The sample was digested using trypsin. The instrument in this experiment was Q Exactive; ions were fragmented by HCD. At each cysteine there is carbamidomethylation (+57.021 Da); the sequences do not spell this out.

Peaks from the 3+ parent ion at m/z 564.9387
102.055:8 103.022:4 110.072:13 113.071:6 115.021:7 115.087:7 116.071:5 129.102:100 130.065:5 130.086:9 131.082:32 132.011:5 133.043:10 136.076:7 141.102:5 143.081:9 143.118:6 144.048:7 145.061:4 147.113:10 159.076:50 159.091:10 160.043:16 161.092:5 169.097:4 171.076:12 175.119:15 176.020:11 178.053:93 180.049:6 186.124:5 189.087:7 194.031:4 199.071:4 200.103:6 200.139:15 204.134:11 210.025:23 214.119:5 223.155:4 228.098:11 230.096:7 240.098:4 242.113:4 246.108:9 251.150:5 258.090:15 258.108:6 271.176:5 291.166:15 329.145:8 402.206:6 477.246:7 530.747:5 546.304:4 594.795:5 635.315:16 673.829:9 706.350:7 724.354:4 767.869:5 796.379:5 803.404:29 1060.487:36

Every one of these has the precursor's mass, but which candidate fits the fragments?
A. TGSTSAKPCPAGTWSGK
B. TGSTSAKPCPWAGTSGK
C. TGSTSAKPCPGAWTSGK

TGSTSAKPCPAGTWSGK, candidate A. The b and y ion matches total 17 for A, 15 for B and 15 for C.

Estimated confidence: very strong
Marked peaks: 129.10 is y1-H2O, 130.09 is y1-NH3, 131.08 is a2, 133.04 is immonium C(cam), 147.11 is y1, 159.08 is b2, 159.09 is immonium W, 186.12 is y2-H2O, 204.13 is y2, 228.10 is b3-H2O, 246.11 is b3, 291.17 is y3, 329.15 is b4-H2O, 402.21 is y8^2, 477.25 is y4, 530.75 is y10^2, 594.80 is y11^2, 635.32 is y6, 673.83 is y13^2, 706.35 is y7, 724.35 is y14^2, 767.87 is y15^2, 796.38 is y16^2, 803.40 is y8, 1060.49 is y10